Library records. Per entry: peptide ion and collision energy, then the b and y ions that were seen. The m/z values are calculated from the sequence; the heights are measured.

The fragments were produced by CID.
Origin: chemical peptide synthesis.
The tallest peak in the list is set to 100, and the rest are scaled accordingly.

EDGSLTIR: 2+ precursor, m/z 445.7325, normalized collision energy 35
- Mz 175.1190 ab 20 label y1
- Mz 245.0768 ab 3 label b2
- Mz 288.2030 ab 46 label y2
- Mz 323.6978 ab 5 label y6++
- Mz 389.1303 ab 100 label b4
- Mz 502.2144 ab 41 label b5
- Mz 589.3668 ab 3 label y5
- Mz 646.3882 ab 10 label y6

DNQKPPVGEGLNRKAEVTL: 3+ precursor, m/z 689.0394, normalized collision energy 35
- Mz 230.0771 ab 2 label b2
- Mz 233.1496 ab 1 label y2
- Mz 340.6718 ab 3 label b6++
- Mz 358.1357 ab 3 label b3
- Mz 532.2977 ab 1 label y5
- Mz 550.8248 ab 5 label y10++
- Mz 568.2908 ab 1 label b11++
- Mz 583.2834 ab 2 label b5
- Mz 615.3461 ab 1 label y11++
- Mz 625.3122 ab 2 label b12++
- Mz 643.8568 ab 2 label y12++
- Mz 660.3926 ab 3 label y6
- Mz 680.3362 ab 4 label b6
- Mz 703.3628 ab 2 label b13++
- Mz 741.9174 ab 4 label y14++
- Mz 767.4102 ab 2 label b14++
- Mz 779.4046 ab 1 label b7
- Mz 790.4437 ab 100 label y15++
- Mz 802.9288 ab 2 label b15++
- Mz 854.4912 ab 15 label y16++
- Mz 867.4501 ab 5 label b16++
- Mz 916.9843 ab 8 label b17++
- Mz 918.5205 ab 5 label y17++
- Mz 965.4687 ab 2 label b9
- Mz 967.5081 ab 2 label b18++

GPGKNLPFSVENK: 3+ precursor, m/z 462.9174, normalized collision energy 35
- Mz 147.1128 ab 4 label y1
- Mz 155.0815 ab 4 label b2
- Mz 245.1370 ab 5 label y4++
- Mz 261.1557 ab 16 label y2
- Mz 284.1661 ab 11 label b6++
- Mz 288.6530 ab 11 label y5++
- Mz 332.6925 ab 35 label b7++
- Mz 340.1979 ab 5 label b4
- Mz 390.1983 ab 20 label y3
- Mz 406.2267 ab 60 label b8++
- Mz 410.7136 ab 100 label y7++
- Mz 454.2408 ab 22 label b5
- Mz 489.2667 ab 22 label y4
- Mz 499.2769 ab 7 label b10++
- Mz 524.2771 ab 2 label y9++
- Mz 563.7982 ab 11 label b11++
- Mz 567.3250 ab 49 label b6
- Mz 576.2988 ab 80 label y5
- Mz 616.8353 ab 27 label y11++
- Mz 620.8196 ab 16 label b12++
- Mz 664.3777 ab 2 label b7
- Mz 665.3617 ab 7 label y12++
- Mz 723.3672 ab 38 label y6
- Mz 811.4461 ab 7 label b8
- Mz 820.4199 ab 15 label y7

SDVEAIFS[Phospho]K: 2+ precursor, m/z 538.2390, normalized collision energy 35
- Mz 203.0663 ab 24 label b2
- Mz 287.6355 ab 2 label y4++
- Mz 302.1347 ab 24 label b3
- Mz 314.1112 ab 16 label y2
- Mz 387.6753 ab 21 label y6++
- Mz 431.1772 ab 39 label b4
- Mz 437.2095 ab 35 label y7++
- Mz 461.1796 ab 61 label y3
- Mz 494.7230 ab 30 label y8++
- Mz 502.2144 ab 100 label b5
- Mz 574.2637 ab 34 label y4
- Mz 615.2985 ab 43 label b6
- Mz 645.3008 ab 72 label y5
- Mz 762.3668 ab 17 label b7
- Mz 774.3433 ab 53 label y6
- Mz 873.4117 ab 41 label y7
- Mz 929.3652 ab 9 label b8
- Mz 988.4387 ab 2 label y8